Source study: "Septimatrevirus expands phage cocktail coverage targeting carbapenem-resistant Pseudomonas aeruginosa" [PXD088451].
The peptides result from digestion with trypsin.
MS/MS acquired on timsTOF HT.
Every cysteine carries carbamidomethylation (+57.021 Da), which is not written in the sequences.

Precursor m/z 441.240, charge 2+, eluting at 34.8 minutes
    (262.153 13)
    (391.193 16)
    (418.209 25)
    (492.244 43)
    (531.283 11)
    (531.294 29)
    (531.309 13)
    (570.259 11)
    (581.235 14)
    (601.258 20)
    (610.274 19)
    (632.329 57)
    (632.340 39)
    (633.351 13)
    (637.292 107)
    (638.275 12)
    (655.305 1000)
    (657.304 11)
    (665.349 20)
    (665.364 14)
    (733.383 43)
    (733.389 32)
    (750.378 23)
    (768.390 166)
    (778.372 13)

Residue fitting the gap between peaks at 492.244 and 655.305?
Gap of 163.061 observed, consistent with residue mass 163.063 for tyrosine (Y).

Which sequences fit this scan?
LIYTESR
Chance of being right: 0.99
Alternatives: none found

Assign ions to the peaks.
* 262.153 = y2 +SR
* 391.193 = y3 +E
* 492.244 = y4 +T
* 655.305 = y5 +Y
* 768.390 = y6 +I
* 637.292 = y5-H2O
* 638.275 = y5-NH3
* 750.378 = y6-H2O

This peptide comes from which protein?
Internal (Core) protein (A0A6M4B765, Pseudomonas phage), residues 508 to 514.

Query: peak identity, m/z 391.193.
The signal at m/z 391.193 is annotated y3: the last 3 residues (ESR), charge 1+.